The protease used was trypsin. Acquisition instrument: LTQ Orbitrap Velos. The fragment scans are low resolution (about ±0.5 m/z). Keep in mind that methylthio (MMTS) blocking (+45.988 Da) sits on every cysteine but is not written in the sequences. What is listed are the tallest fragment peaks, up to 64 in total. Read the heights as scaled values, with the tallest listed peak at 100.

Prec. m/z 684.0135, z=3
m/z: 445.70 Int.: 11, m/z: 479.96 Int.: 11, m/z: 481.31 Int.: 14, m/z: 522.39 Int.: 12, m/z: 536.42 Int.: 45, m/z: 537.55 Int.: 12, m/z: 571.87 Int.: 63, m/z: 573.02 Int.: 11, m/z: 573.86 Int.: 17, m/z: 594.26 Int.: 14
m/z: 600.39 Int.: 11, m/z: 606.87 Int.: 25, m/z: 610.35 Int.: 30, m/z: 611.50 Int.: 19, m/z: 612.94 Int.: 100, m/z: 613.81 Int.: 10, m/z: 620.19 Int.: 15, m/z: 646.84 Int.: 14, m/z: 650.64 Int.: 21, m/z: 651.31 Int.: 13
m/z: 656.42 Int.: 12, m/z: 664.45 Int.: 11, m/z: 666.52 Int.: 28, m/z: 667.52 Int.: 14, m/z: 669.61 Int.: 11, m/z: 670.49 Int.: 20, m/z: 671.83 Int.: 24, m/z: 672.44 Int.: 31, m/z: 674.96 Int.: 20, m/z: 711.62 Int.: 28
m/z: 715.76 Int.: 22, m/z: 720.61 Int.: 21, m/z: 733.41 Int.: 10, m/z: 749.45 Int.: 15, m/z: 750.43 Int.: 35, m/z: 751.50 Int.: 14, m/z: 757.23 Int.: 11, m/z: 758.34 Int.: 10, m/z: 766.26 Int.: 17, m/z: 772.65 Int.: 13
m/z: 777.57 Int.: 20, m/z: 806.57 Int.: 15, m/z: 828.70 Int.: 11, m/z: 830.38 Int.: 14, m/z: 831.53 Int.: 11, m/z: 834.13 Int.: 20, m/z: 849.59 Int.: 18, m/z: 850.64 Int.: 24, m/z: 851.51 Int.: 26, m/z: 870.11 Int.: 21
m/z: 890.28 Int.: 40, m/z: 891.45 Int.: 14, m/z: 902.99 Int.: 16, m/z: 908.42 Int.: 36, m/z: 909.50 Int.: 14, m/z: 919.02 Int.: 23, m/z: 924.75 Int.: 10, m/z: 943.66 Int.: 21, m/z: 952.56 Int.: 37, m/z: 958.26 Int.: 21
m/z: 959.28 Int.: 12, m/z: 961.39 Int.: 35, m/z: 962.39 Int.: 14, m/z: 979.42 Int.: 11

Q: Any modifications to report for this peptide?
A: Yes, the peptide has oxidation on M14.

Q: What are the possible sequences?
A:
  GHVFEEMQIAGTPM[Oxidation]FIVK | 0.90

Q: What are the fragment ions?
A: 571.87 (b10++), 536.42 (b9++), 952.56 (b17++), 908.42 (y8), 750.43 (y6), 851.51 (y7), 958.26 (b8), 902.99 (b16++), 830.38 (b7), 751.50 (y6 isotope), 909.50 (y8 isotope), 959.28 (b8 isotope), 600.39 (b11++), 979.42 (y9)

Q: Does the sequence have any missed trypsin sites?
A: No, none.

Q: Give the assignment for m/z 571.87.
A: The ion b10++ gives the peak at m/z 571.87; it corresponds to the first 10 residues (GHVFEEMQIA), charge 2+.

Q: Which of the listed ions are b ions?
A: b7, b8, b9, b10, b11, b16 and b17.